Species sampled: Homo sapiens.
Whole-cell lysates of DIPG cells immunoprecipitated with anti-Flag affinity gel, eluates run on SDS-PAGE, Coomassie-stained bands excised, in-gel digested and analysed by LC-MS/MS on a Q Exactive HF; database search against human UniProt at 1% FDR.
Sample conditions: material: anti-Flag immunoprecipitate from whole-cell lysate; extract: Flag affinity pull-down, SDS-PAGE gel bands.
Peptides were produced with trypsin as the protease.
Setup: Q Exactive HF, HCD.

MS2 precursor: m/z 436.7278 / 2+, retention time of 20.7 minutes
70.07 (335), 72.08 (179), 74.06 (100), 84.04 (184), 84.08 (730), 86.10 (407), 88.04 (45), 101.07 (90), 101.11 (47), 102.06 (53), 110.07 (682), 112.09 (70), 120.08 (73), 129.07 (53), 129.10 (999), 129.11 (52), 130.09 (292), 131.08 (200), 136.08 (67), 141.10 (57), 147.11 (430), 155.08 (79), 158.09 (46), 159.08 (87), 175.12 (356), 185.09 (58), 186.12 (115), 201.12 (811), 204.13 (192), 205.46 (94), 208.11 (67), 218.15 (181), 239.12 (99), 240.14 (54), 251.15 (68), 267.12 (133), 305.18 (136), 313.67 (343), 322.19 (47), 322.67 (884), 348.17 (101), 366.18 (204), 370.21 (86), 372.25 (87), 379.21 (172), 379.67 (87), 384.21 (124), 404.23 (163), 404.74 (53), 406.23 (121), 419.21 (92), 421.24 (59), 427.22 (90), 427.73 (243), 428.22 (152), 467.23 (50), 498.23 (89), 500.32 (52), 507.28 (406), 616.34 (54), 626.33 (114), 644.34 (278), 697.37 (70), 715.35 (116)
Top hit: DIHTTTGK [0.99]
Calculated monoisotopic mass: 871.4399 Da | Precursor error: +1.3 ppm | Matched intensity: 70% | Cleavages seen: 7 of 7 | Source protein: Phosphatidylserine synthase 1 (PTDSS1, P48651) | Residues: 252-259 | Order not fixed by the main ion series: none
Fragment annotation:
147.11,y(1)
204.13,y(2)
305.18,y(3)
406.23,y(4)
507.28,y(5)
644.34,y(6)
322.67,y(6)^2
379.21,y(7)^2
366.18,b(3)
467.23,b(4)
129.10,y(1)-H2O
130.09,y(1)-NH3
186.12,y(2)-H2O
626.33,y(6)-H2O
313.67,y(6)-H2O^2
370.21,y(7)-H2O^2
348.17,b(3)-H2O
88.04,a(1)
201.12,a(2)
427.73,precursor-H2O^2
131.08,internal TG-CO
159.08,internal TG
239.12,internal HT
251.15,internal IH
74.06,immonium T
84.08,immonium K-NH3
86.10,immonium L/I
101.11,immonium K
110.07,immonium H